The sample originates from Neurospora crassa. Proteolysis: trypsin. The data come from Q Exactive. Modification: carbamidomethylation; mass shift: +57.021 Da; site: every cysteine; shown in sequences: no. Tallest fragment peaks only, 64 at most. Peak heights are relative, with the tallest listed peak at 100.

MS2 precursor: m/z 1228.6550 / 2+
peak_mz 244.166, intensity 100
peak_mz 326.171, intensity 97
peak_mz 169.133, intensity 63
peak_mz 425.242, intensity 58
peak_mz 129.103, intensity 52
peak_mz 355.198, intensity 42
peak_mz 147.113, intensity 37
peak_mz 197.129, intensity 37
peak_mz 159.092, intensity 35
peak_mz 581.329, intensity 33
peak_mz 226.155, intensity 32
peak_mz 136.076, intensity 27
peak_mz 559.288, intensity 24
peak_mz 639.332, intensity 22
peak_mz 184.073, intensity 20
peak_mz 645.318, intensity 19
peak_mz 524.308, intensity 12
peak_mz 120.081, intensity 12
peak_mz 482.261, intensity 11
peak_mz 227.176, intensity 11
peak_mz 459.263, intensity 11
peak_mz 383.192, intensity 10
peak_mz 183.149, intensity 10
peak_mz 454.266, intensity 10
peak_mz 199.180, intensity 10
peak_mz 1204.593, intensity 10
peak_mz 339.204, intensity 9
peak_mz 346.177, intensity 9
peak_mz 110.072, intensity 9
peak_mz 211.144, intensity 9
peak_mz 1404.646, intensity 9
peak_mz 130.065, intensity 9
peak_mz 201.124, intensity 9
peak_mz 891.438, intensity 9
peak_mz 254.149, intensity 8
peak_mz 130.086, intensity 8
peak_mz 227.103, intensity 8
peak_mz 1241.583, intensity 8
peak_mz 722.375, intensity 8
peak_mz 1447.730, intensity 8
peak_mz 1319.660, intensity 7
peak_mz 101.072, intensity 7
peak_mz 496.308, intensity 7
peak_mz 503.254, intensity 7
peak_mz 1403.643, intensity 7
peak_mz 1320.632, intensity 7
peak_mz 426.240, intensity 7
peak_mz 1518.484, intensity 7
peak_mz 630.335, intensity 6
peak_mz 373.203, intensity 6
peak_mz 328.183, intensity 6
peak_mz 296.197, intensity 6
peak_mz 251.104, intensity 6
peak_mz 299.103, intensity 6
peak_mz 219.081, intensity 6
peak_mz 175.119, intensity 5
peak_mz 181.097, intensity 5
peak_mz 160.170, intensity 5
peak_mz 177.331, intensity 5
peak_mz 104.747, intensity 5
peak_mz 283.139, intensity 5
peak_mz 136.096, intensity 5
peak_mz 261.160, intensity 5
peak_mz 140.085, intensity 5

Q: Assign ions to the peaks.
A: y1 +K (147.113), y2 +P (244.166), y3 +E (373.203), y4 +W (559.288), y7 +NFA (891.438), y11 (1319.660), b3 +GVP (254.149), b5 +VE (482.261), b6 +V (581.329), y1-NH3 (130.086), y3-H2O (355.198), a2 (129.103), a3 (226.155), a5 (454.266), int VP-CO (169.133), int VP (197.129), int TV (201.124), int EP (227.103), int VPV (296.197), int PVE (326.171), int VPVE (425.242), int PVEVV (524.308), int PVEVVD (639.332), Imm-F (120.081), Imm-W (159.092)

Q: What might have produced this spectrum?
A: GVPVEVVDTIKDTVINFAWEPK
Confidence: almost certain
Other contenders: none